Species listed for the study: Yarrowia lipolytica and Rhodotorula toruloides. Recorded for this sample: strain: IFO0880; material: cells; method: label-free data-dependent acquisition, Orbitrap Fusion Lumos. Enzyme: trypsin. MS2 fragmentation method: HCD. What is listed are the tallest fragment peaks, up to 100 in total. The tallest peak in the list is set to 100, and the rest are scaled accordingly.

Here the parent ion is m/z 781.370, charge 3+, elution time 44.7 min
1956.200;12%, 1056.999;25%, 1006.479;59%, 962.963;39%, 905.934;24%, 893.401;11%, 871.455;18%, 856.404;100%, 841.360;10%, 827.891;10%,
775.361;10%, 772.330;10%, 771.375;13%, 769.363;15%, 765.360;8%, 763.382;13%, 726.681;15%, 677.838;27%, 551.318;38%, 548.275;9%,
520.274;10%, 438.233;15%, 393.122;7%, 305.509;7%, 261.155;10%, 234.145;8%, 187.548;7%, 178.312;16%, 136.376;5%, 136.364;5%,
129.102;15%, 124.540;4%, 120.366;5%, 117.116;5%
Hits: {"AGTTSNVGWNPDRDPALAEENK": "probable"}
Matched intensity: 57%; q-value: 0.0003; Taxon: Rhodotorula toruloides
Peaks accounted for: 129.102 = y1-H2O, 261.155 = y2, 677.838 = y12^2, 775.361 = precursor-H2O^3, 827.891 = y14^2, 856.404 = y15^2, 871.455 = y8, 905.934 = y16^2, 962.963 = y17^2, 1006.479 = y18^2, 1056.999 = y19^2